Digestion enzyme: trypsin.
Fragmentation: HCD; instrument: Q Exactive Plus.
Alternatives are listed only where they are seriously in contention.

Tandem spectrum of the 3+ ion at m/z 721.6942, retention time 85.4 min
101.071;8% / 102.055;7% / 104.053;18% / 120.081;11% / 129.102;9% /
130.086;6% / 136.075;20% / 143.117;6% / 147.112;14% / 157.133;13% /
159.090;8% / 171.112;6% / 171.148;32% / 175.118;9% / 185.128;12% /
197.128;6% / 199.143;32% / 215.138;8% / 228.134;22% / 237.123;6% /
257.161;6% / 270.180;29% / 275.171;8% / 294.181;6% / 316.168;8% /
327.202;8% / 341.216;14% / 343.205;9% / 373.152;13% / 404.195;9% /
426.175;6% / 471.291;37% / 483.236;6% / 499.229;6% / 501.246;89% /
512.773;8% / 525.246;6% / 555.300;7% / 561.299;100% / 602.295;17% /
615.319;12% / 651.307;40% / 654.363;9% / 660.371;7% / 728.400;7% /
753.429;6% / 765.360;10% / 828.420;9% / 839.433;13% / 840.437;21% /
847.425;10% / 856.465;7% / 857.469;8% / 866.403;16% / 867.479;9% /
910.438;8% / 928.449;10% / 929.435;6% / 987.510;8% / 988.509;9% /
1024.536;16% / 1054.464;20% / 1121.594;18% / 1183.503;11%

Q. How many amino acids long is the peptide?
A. Residue count: 20.

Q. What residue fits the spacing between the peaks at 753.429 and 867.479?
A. Gap: 114.050 | Match: asparagine (N) | Residue mass: 114.043

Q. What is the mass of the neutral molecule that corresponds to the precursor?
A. Taking the proton mass 1.00728 off the m/z and then multiplying by 3 gives 2162.061 Da.

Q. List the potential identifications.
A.
- VVAVGPMVNIEGMTYTPPC(cam)K | 99%

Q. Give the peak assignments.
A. 147.112 = y1, 404.195 = y3, 501.246 = y4, 602.295 = y5, 765.360 = y6, 866.403 = y7, 499.229 = y8++, 1054.464 = y9, 1183.503 = y10, 199.143 = b2, 270.180 = b3, 654.363 = b7, 753.429 = b8, 867.479 = b9, 129.102 = y1-H2O, 130.086 = y1-NH3, 483.236 = y4-H2O, 171.148 = a2, 228.134 = int. AVG, 327.202 = int. VNI, 102.055 = E immonium, 104.053 = M immonium, 136.075 = Y immonium
Looks chimeric with: QQWVSELGLPPVGNADPVQK (3+), giving 275.171 = y2, 471.291 = y4, 828.420 = y8, 928.449 = b8, 1024.536 = y10, 1121.594 = y11